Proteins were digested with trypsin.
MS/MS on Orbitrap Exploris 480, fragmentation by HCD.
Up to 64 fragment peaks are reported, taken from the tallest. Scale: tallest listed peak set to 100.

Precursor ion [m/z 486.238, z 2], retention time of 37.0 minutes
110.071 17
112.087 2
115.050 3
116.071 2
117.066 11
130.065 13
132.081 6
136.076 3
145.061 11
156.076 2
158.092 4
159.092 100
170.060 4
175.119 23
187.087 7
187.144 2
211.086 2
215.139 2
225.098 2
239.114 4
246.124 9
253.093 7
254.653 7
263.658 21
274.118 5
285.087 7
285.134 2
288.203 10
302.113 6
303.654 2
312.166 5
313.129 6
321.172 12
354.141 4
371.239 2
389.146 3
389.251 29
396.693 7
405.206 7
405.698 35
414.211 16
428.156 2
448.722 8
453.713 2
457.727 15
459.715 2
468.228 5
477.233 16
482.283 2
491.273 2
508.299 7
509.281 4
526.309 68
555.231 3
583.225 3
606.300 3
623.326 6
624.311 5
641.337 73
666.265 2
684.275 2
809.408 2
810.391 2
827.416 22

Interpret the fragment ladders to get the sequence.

Taking the precursor at m/z 486.238 with its charge of 2+, we get a neutral mass of 970.461 Da.

y series, C-terminal residue first, counted from water plus a proton (19.018):
y1 175.119: +156.101 = R
y2 288.203: +113.084 = L/I
y3 389.251: +101.048 = T
y4 526.309: +137.058 = H
y5 641.337: +115.028 = D
y6 827.416: +186.079 = W
The gap from the last y ion to the whole peptide (MH+) is 144.05, which corresponds to a gap that could be G + S

Here is the b series, read from the N-terminus and starting from a proton (1.007):
b2 145.061: +144.054 = a gap that could be G + S
b? 583.225: +438.164 = an unread stretch
b? 684.275: +101.050 = T
Final b -> MH+ less water: 269.18 = a gap that could be L/I + R

What the steps support is <144.054>WDHTLR; they leave the rest open. L = Leu or Ile.

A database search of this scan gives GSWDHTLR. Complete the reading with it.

- GS: calculated 144.053, observed 144.054
The whole peptide comes to 970.462 Da, against 970.461 measured.

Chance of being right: 0.99
Interpreted peaks: H immonium at 110.071 | R-17 immonium at 112.087 | a2 at 117.066 | b2 at 145.061 | y1-17 at 158.092 | W immonium at 159.092 | y1 at 175.119 | internal-TL-28 at 187.144 | internal-TL at 215.139 | internal-DH-28 at 225.098 | internal-HT at 239.114 | internal-SW-28 at 246.124 | internal-DH at 253.093 | y4-18^2 at 254.653 | y4^2 at 263.658 | internal-SW at 274.118 | y2 at 288.203 | internal-WD at 302.113 | y5-18^2 at 312.166 | b3-18 at 313.129 | y5^2 at 321.172 | internal-DHT at 354.141 | y3-18 at 371.239 | internal-SWD at 389.146 | y3 at 389.251 | y6-18^2 at 405.206 | y6-17^2 at 405.698 | y6^2 at 414.211 | b4-18 at 428.156 | y7-18^2 at 448.722 | y7^2 at 457.727 | parent-18^2 at 477.233 | y4-18 at 508.299 | y4-17 at 509.281 | y4 at 526.309 | a5 at 555.231 | b5 at 583.225 | y5-18 at 623.326 | y5-17 at 624.311 | y5 at 641.337 | b6-18 at 666.265 | b6 at 684.275 | y6-18 at 809.408 | y6-17 at 810.391 | y6 at 827.416